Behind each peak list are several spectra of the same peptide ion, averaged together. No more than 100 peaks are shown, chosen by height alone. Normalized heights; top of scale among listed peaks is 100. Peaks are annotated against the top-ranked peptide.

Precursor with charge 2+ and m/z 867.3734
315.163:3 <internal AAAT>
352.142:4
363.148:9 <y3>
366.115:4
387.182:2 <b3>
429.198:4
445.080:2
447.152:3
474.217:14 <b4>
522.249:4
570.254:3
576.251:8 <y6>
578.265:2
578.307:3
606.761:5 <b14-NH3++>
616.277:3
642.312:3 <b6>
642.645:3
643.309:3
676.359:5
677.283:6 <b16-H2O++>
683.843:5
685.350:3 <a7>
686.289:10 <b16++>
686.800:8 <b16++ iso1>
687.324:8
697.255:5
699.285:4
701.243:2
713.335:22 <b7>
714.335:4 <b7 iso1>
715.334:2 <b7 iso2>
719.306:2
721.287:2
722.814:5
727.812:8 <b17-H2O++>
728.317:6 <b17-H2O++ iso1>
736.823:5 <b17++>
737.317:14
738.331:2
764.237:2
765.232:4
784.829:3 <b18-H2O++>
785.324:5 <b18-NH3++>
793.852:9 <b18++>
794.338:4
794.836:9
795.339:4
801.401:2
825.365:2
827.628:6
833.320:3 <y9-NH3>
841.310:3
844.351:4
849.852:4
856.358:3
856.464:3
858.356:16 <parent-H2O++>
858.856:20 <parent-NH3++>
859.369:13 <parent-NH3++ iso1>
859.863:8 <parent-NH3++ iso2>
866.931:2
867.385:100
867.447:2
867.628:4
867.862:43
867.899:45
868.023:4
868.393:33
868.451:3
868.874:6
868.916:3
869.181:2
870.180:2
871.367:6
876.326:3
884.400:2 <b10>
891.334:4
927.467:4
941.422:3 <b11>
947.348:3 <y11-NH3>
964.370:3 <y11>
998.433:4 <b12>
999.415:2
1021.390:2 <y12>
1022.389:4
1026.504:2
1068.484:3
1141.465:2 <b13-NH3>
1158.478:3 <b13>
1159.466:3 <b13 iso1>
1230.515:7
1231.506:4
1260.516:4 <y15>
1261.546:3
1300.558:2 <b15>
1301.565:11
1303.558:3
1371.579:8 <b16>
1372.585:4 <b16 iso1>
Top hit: KEESPAAGGGGGC[+57.0215]AAATNE
Confidence: confident
Modifications: carbamidomethylation on C13
Monoisotopic mass: 1732.7322 Da
Share of listed intensity explained: 35%
Cleavages seen: 13 of 18

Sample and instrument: The analysed material came from Zea mays. Tandem mass spectra were obtained by CID.